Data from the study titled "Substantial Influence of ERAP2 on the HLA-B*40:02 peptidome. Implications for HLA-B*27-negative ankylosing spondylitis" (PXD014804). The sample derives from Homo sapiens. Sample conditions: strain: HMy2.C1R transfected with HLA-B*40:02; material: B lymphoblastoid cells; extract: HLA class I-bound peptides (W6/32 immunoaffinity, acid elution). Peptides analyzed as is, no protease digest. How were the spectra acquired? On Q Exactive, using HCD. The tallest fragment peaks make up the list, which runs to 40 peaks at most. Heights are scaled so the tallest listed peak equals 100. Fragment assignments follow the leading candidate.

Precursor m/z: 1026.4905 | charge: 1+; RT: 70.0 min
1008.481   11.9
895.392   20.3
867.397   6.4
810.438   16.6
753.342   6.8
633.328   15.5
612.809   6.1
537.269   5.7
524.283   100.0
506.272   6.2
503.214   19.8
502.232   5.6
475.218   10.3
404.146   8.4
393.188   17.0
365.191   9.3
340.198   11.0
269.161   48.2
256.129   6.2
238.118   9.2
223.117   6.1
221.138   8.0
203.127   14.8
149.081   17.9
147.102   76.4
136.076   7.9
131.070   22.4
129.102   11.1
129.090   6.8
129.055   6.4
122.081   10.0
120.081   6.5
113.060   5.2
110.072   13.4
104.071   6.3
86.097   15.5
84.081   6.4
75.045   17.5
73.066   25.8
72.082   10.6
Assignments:
y2 +HL 269.16
y3 +A 340.20
y5 +PS 524.28
b3 +(-17.03)-QEY 404.15
b4 +V 503.21
b8 895.39
y5-H2O 506.27
a4 475.22
a8 867.40
precursor-H2O 1008.48
internal PSA-H2O 238.12
internal PSA 256.13
internal PSAH 393.19
imm V 72.08
imm L/I 86.10
imm H 110.07
imm Y 136.08
Match: (-17.03)-QEYVPSAHL
Confidence: 99%
Alternative assignments: none
Molecular formula: C47H67N11O15; Error: +1.4 ppm; Share of listed intensity explained: 51%; Cleavages seen: 5 of 8; Protein: WD repeat-containing protein 43 (WDR43, Q15061)